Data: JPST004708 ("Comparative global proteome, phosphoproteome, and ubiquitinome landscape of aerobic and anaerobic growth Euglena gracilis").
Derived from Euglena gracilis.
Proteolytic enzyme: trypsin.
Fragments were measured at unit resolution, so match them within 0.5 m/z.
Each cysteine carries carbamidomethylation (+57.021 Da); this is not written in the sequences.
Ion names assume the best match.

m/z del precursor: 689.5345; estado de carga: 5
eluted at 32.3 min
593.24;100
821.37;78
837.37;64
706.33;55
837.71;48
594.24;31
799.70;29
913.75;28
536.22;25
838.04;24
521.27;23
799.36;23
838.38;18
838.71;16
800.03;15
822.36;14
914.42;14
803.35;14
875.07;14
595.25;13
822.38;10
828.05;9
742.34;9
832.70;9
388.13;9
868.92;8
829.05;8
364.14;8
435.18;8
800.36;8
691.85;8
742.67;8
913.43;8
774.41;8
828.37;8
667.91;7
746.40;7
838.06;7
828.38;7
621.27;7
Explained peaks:
593.24  y6
821.37  y8
837.37  b22^3
706.33  y7
594.24  y6 isotope
799.70  b21^3
536.22  y5
822.36  y8 isotope
914.42  y17^2
803.35  y8-H2O
364.14  y3
435.18  y4
742.67  b19^3
Hits:
#1 KSEVEYYAMLSKTSVHHYAGNNIDLGTACGK (0.90)
Molecular formula: C149H231N41O49S2
Calculated mass: 3442.6286 Da
Backbone bonds with an ion: 10 of 30
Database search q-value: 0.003
From protein: 60S large subunit ribosomal protein eL30 (A0A7L5NT21)
Residues: 56-86
Observed mass: 3442.636 Da
Order not shown by the fragments: K1-S14, V15-A19, G20-N21, C29-K31